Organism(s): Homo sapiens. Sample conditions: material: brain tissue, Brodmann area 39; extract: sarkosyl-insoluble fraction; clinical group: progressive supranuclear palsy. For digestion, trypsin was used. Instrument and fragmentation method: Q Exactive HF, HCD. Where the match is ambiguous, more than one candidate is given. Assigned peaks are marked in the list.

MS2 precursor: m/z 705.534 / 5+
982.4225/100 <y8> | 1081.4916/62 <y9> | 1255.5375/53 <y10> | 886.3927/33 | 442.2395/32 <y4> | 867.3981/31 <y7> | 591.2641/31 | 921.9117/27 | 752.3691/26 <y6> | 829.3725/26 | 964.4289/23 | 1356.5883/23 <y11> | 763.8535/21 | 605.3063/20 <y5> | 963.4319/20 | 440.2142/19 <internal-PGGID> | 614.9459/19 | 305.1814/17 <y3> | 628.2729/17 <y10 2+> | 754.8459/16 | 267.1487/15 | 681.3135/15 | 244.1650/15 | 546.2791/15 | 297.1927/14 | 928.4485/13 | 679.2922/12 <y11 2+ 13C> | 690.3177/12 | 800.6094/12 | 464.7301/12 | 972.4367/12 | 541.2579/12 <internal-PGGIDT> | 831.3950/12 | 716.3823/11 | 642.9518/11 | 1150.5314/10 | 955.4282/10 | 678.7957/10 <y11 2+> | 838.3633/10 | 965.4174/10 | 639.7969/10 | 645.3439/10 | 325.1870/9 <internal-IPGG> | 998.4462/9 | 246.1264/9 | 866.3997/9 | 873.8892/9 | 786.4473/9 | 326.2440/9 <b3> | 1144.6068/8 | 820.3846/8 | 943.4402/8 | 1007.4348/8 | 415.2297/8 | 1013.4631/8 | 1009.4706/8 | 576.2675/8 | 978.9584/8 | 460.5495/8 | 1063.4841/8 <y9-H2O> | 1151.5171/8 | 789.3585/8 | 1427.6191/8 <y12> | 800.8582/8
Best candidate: LVIPGGIDTSTHFHQTFMNATC[Propionamide]VDDFYHGTK
Confidence in the match: about even, 40%